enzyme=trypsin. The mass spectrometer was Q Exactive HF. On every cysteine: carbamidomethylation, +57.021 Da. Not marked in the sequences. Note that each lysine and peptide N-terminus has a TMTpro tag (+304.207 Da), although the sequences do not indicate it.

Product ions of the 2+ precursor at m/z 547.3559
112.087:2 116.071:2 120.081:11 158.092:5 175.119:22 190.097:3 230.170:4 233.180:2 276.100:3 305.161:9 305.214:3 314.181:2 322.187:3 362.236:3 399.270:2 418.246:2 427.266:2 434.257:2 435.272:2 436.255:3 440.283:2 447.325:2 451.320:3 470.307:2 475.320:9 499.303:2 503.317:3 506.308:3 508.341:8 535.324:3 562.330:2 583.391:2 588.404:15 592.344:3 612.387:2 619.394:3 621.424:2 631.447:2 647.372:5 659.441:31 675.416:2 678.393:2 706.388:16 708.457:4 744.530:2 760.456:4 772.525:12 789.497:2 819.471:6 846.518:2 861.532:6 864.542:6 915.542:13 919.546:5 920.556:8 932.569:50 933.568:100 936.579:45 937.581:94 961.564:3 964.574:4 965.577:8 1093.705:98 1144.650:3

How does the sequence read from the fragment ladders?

The precursor, m/z 547.3559 with charge state 2+, has neutral mass 1092.697 Da.

y series, reading in from the C-terminus, initial value water plus a proton (19.018):
y1 175.119: +156.101 = R
y2 322.187: +147.068 = F
y3 435.272: +113.085 = L/I
y4 506.308: +71.036 = A
y5 619.394: +113.086 = L/I
Going from the last y ion to the whole peptide (MH+): 474.31 = possibly A + V, or G + L/I, after taking off the terminal +304.21 (order not shown)

The b series goes from the N-terminus, and its starting value is a proton (1.007):
b1 362.236: +361.229 = G with the terminal +304.21
b2 475.320: +113.084 = L/I
b3 588.404: +113.084 = L/I
b4 659.441: +71.037 = A
b5 772.525: +113.084 = L/I
MH+ minus water minus the last b ion: 303.17 = possibly F + R (order not shown)

The peptide matched here is GILAIFR; its mass is calculated as 1092.698 Da. The mass differences alone cannot distinguish L from I.

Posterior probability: 99%
Assignments:
mz,ion
1093.705,precursor+
659.441,b4+
175.119,y1+
588.404,b3+
772.525,b5+
120.081,imm(F)
475.320,b2+
305.161,y2-NH3+
158.092,y1-NH3+
362.236,b1+
305.214,intact tag
619.394,y5+
506.308,y4+
322.187,y2+
447.325,a2+
418.246,y3-NH3+
744.530,a5+
435.272,y3+
112.087,imm(R-NH3)
631.447,a4+